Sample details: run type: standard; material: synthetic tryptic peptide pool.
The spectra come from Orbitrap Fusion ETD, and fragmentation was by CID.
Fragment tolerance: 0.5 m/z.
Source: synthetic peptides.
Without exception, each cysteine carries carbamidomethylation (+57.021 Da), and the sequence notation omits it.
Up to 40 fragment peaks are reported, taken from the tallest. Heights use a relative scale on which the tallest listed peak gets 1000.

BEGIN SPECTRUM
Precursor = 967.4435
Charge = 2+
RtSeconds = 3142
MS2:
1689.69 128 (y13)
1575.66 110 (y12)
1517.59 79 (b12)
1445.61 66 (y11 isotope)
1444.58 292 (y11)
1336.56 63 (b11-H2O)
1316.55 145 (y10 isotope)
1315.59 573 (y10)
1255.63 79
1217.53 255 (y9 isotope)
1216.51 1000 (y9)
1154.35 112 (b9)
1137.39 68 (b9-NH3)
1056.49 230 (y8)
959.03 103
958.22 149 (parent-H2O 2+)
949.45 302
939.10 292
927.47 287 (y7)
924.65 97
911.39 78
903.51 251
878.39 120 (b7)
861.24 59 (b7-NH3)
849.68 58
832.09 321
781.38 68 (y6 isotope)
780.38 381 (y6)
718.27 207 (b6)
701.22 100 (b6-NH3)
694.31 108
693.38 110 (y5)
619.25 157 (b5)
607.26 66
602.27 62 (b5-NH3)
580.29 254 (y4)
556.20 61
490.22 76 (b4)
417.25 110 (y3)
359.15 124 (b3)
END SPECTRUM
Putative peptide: PFNMEVCEFSLYLER (confidence 0.99)
Modified residues: only the fixed ones
Chemical formula: C87H128N20O26S2
Monoisotopic mass: 1932.8750 Da
Error: -1.3 ppm
Intensity explained: 75%
Backbone bonds with an ion: 11 of 14
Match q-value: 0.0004
Observed mass: 1932.872 Da
Residues the ladder does not order: P1-F2, L13-R15